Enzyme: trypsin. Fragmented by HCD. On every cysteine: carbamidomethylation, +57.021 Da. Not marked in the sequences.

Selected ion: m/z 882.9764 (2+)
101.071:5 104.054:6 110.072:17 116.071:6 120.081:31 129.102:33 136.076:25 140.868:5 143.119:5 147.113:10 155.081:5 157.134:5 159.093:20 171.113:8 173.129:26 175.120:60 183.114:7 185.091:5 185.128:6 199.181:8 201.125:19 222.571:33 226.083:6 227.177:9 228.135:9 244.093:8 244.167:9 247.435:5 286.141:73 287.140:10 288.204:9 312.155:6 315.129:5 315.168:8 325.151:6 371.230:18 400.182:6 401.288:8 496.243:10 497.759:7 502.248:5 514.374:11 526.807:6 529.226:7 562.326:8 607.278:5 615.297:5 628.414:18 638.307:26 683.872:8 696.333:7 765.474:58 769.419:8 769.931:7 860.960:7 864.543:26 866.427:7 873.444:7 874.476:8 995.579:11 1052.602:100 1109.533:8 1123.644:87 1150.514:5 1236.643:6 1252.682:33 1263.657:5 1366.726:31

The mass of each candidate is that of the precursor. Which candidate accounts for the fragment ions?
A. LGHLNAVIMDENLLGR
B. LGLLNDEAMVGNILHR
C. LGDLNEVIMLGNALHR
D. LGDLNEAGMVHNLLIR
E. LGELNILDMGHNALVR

Choose D, LGDLNEAGMVHNLLIR. b and y ions matched to peaks: 2 for A, 2 for B, 8 for C, 17 for D and 2 for E.

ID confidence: very high, 99%
Labelled peaks:
  104.05 imm. M
  110.07 imm. H
  143.12 a2
  171.11 b2
  175.12 y1
  199.18 internal-LL-28
  226.08 internal-NE-18
  227.18 internal-LL
  228.14 internal-LN
  244.09 internal-NE
  286.14 b3
  288.20 y2
  315.13 internal-NEA
  400.18 internal-GDLN
  401.29 y3
  496.24 b5-17
  514.37 y4
  526.81 y9^2
  562.33 y10^2
  628.41 y5
  683.87 y12^2
  765.47 y6
  864.54 y7
  995.58 y8
  1052.60 y9
  1123.64 y10
  1252.68 y11
  1366.73 y12